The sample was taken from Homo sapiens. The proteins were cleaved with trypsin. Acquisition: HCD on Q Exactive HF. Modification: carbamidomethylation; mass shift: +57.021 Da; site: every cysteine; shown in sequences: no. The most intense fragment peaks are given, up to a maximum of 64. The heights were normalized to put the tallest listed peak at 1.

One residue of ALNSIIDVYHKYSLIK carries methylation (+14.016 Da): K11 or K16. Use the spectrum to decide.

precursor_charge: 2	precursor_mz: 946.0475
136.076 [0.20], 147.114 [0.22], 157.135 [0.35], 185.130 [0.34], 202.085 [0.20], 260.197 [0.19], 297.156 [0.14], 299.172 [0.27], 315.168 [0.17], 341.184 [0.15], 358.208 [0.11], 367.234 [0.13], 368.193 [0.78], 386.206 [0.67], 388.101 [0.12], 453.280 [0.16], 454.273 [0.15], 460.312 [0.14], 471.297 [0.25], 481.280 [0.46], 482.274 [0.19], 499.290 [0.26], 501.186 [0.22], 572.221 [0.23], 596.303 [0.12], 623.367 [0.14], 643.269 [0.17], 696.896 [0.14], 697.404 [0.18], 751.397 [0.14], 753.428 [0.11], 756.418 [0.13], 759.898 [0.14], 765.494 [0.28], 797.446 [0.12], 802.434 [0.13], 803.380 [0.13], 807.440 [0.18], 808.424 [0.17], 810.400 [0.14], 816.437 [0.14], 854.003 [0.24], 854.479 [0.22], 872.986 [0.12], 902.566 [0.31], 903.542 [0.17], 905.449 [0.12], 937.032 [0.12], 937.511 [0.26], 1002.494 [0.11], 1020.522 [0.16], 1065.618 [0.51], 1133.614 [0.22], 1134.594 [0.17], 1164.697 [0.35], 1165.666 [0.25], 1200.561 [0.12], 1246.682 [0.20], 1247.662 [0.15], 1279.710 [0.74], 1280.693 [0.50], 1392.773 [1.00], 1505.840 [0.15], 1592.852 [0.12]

K11, not K16, is consistent with y1 at 147.114, y2 at 260.197 and b14^2+ at 816.437. So it is K11: ALNSIIDVYHK(me)YSLIK.

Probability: 0.90
Fragment assignments:
- y1, 147.114
- y2, 260.197
- y4, 460.312
- y5, 623.367
- y6, 765.494
- y8, 1065.618
- y9, 1164.697
- y10, 1279.710
- y11, 1392.773
- y11^2+, 696.896
- y12^2+, 753.428
- b2, 185.130
- b3, 299.172
- b4, 386.206
- b5, 499.290
- b13^2+, 759.898
- b14^2+, 816.437
- b15^2+, 872.986
- b4-H2O, 368.193
- b5-H2O, 481.280
- b13-NH3^2+, 751.397
- b14-H2O^2+, 807.440
- a2, 157.135
- a4, 358.208
- a5, 471.297
- precursor-H2O^2+, 937.032
- precursor-NH3^2+, 937.511
- int LNS-H2O, 297.156
- int LNS, 315.168
- immonium Y, 136.076
- y11^2+ M+1, 697.404